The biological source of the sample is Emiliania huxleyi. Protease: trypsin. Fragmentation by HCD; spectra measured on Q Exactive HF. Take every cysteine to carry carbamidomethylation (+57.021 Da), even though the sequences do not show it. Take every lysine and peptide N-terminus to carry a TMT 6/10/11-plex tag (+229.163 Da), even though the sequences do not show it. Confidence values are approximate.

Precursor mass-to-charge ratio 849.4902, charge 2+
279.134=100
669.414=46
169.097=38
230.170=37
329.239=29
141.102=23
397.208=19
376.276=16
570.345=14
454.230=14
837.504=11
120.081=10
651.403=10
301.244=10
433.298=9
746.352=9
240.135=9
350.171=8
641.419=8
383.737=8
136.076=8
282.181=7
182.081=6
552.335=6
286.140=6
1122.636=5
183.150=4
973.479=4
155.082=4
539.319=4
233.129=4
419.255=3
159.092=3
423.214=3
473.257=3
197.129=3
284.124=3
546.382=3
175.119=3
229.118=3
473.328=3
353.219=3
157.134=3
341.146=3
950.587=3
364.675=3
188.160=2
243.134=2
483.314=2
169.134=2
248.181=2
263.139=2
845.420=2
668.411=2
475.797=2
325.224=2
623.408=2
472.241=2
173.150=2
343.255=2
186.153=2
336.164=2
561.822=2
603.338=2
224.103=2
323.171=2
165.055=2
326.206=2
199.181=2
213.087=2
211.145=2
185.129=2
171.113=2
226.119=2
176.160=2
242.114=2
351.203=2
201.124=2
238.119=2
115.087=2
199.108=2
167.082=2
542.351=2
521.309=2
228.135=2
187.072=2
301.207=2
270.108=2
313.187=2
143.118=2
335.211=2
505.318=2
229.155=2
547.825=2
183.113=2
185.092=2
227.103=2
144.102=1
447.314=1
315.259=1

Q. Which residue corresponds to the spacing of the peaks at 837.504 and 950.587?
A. The spacing of 113.083 matches leucine or isoleucine (L/I), whose residue mass is 113.084.

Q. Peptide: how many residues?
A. Residues: 15.

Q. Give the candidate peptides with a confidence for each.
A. VPGSVPALDGLIAPY
Est. probability: 99%

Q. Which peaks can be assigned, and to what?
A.
mz,ion
279.134,y(2)
669.414,b(5)
169.097,int(PA)
230.170,whole tag
329.239,b(1)
141.102,int(PA-CO)
397.208,int(PALD)
570.345,b(4)
454.230,int(PALDG)
837.504,b(7)
651.403,b(5)-H2O
301.244,a(1)
350.171,y(3)
641.419,a(5)
136.076,imm. Y
282.181,int(PAL)
182.081,y(1)
552.335,b(4)-H2O
286.140,int(LDG)
1122.636,b(10)
155.082,int(PG)
197.129,int(VP)
229.118,int(LD)
157.134,int(AL-CO)
950.587,b(8)
483.314,b(3)
169.134,int(VP-CO)
224.103,int(PGS-H2O)
185.129,int(AL)
171.113,int(GL)
242.114,int(PGS)
201.124,int(LD-CO)
542.351,a(4)
143.118,int(GL-CO)

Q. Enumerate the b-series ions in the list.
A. b1, b3, b4, b5, b7, b8 and b10.

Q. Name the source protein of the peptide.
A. Light harvesting protein (Lhcf23, R1EY91), residues 224 to 238.

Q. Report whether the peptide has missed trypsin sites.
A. Missed sites: 0.